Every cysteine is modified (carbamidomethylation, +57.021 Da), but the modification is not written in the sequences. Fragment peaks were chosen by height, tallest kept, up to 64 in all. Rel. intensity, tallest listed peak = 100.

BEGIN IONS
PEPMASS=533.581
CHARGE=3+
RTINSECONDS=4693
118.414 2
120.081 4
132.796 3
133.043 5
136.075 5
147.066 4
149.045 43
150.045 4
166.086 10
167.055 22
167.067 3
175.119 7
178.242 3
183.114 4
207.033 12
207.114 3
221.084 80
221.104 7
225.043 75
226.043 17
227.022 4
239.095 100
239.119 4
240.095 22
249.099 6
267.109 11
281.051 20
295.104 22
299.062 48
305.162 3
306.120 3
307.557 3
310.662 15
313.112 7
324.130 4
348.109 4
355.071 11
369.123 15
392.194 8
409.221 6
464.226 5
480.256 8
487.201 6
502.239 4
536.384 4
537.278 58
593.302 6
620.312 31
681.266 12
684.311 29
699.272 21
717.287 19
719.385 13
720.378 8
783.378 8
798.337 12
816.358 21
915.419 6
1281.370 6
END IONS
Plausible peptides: {"Q(deam)HGYETVVM(ox)GASFR": "99%"}
PTMs: deamidation on Q1 and oxidation on M9
Chemical formula: C69H103N19O23S
Calculated monoisotopic mass: 1597.7195 Da
Bond coverage: 10 of 13
Observed mass: 1597.721 Da
Assignments: y5 at 537.28, y6-CH4SO at 620.31, y6 at 684.31, b7 at 816.36, b6-H2O at 699.27, b6 at 717.29, y7-CH4SO at 719.39, b7-H2O at 798.34, b2 at 267.11, y4 at 480.26, y7^2 at 392.19, y7 at 783.38, y1 at 175.12, b2-H2O at 249.10, y3 at 409.22, b8 at 915.42, b4 at 487.20, immonium Y at 136.08, b3 at 324.13, immonium F at 120.08, y2-NH3 at 305.16, b3-H2O at 306.12

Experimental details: Digested with trypsin. Fragmentation by HCD; spectra measured on Q Exactive.